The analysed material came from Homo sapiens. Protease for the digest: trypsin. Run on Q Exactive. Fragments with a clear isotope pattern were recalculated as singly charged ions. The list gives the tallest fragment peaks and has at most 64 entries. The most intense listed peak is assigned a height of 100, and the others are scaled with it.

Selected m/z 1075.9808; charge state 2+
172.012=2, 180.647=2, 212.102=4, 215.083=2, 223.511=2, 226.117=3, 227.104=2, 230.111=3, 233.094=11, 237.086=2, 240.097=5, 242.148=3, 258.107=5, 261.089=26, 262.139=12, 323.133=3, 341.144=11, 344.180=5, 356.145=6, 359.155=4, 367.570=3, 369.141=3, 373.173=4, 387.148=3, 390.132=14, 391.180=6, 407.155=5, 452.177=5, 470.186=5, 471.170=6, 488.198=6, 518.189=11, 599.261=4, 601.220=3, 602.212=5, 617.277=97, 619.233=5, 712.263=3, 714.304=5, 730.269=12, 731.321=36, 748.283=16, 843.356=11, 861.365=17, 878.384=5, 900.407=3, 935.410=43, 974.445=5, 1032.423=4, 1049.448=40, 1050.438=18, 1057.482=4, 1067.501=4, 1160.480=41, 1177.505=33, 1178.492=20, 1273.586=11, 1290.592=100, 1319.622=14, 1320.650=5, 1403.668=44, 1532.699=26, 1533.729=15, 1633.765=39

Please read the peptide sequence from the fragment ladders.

The precursor appears at m/z 1075.9808 with charge 2+; its neutral mass is 2149.947 Da.

y ladder (C-terminus first), start = water + proton (19.018):
y2 262.139: +243.121 = a gap that fits D + K, or R + S (order open)
y3 391.180: +129.041 = E
y5 617.277: +226.097 = a gap that fits E + P (order open)
y6 731.321: +114.044 = N
y7 878.384: +147.063 = F
y8 935.410: +57.026 = G
y9 1049.448: +114.038 = N
y10 1177.505: +128.057 = Q
y11 1290.592: +113.087 = L/I
y12 1403.668: +113.076 = L/I
y13 1532.699: +129.031 = E
y14 1633.765: +101.066 = T
Mass difference, last y ion to MH+: 517.19 = unidentified residues

b series, N-terminal residue first, counted from a proton (1.007):
b2 261.089: +260.082 = a gap that fits E + M (order open)
b3 390.132: +129.043 = E
b4 518.189: +128.057 = Q
b5 619.233: +101.044 = T
b6 748.283: +129.050 = E
b7 861.365: +113.082 = L/I
b8 974.445: +113.080 = L/I
b(n) 1273.586: +299.141 = unidentified residues

The steps fix [gap 260.082]EQTELLQNGFN[gap 226.097]E[gap 243.121], where a mass stands for residues that they leave open. Each L may be isoleucine.

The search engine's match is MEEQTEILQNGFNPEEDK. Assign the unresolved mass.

Gap 260.082 -> ME (260.083)
Gap 226.097 -> PE (226.095)
Gap 243.121 -> DK (243.122)
Total: 2149.947 Da calculated, 2149.947 Da from the precursor.

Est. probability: 99%
Peak labels: 212.102 (int NP) | 230.111 (int QT) | 233.094 (a2) | 240.097 (int EQ-H2O) | 242.148 (int LQ) | 258.107 (int EQ) | 261.089 (b2) | 262.139 (y2) | 323.133 (int NPE-H2O) | 341.144 (int NPE) | 344.180 (int TEI) | 356.145 (int PEE) | 359.155 (int EQT) | 369.141 (int EEQ-H2O) | 373.173 (y3-H2O) | 387.148 (int EEQ) | 390.132 (b3) | 391.180 (y3) | 470.186 (int NPEE) | 471.170 (int PEED) | 488.198 (int EEQT) | 518.189 (b4) | 599.261 (y5-H2O) | 601.220 (b5-H2O) | 602.212 (b5-NH3) | 617.277 (y5) | 619.233 (b5) | 730.269 (b6-H2O) | 731.321 (y6) | 748.283 (b6) | 843.356 (b7-H2O) | 861.365 (b7) | 878.384 (y7) | 935.410 (y8) | 974.445 (b8) | 1032.423 (y9-NH3) | 1049.448 (y9) | 1160.480 (y10-NH3) | 1177.505 (y10) | 1273.586 (b11) | 1290.592 (y11) | 1403.668 (y12) | 1532.699 (y13) | 1633.765 (y14)